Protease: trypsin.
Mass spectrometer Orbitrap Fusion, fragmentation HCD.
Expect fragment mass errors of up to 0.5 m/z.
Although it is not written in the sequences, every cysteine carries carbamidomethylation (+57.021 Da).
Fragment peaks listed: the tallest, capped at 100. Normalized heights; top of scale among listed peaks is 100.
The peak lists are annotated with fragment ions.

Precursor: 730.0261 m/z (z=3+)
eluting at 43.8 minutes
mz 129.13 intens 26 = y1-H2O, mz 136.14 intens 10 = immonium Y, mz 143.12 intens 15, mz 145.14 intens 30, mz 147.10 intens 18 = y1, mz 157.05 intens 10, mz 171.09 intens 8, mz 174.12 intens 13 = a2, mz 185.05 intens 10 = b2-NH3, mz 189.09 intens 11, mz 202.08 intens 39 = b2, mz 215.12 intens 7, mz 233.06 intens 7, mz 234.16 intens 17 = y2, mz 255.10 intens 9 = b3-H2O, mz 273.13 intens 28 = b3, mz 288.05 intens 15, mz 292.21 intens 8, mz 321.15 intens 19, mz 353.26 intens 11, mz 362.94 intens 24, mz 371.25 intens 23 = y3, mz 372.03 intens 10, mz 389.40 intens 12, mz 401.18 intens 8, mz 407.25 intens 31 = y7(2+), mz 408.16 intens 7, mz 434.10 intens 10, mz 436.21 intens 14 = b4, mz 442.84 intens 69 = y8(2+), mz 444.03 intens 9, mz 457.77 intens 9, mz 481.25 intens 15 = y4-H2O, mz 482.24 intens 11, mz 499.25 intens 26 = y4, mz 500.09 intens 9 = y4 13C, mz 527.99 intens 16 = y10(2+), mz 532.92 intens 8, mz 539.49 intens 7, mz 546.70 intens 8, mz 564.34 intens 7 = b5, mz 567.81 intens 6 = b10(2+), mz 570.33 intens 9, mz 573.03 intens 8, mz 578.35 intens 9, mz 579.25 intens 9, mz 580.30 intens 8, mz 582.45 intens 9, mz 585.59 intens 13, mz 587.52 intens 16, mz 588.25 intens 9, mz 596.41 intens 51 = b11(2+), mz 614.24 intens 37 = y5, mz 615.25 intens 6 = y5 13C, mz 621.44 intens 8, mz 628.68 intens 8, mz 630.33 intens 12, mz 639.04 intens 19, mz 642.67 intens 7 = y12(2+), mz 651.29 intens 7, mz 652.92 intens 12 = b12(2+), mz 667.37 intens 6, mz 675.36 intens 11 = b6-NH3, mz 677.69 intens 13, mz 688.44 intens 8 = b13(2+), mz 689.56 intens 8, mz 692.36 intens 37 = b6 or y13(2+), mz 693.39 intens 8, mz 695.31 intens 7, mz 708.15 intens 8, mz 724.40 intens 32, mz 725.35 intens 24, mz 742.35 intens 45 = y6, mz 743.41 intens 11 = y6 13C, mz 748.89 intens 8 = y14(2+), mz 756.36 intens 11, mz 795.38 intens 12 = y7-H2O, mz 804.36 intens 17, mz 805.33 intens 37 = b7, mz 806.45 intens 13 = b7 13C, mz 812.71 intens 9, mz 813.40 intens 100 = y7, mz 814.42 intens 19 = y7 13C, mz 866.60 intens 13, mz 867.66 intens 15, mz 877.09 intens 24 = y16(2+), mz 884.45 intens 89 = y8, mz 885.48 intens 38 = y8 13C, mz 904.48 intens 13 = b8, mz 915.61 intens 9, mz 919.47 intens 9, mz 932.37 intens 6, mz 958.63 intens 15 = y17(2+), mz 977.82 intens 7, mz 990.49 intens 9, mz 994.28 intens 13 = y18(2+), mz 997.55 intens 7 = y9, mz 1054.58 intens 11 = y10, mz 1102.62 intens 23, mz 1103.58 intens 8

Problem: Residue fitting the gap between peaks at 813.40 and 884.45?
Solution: The residue matching the gap of 71.05 is alanine (A), residue mass 71.04.

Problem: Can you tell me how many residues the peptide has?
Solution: Number of residues: 20.

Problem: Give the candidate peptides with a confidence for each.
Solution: NSAYKQIVDDGLAAQDQHSK
Certainty: high

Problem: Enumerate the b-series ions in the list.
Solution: b2, b3, b4, b5, b7, b8, b10, b11, b12 and b13.

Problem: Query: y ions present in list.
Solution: y1, y2, y3, y4, y5, y6, y7, y8, y9, y10, y12, y14, y16, y17 and y18.

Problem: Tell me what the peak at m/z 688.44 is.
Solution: That's b13(2+) at m/z 688.44, in other words the first 13 residues (NSAYKQIVDDGLA), charge 2+.

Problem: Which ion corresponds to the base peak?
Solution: The peak at m/z 813.40 is assigned to y7, which represents the last 7 residues (AQDQHSK), charge 1+.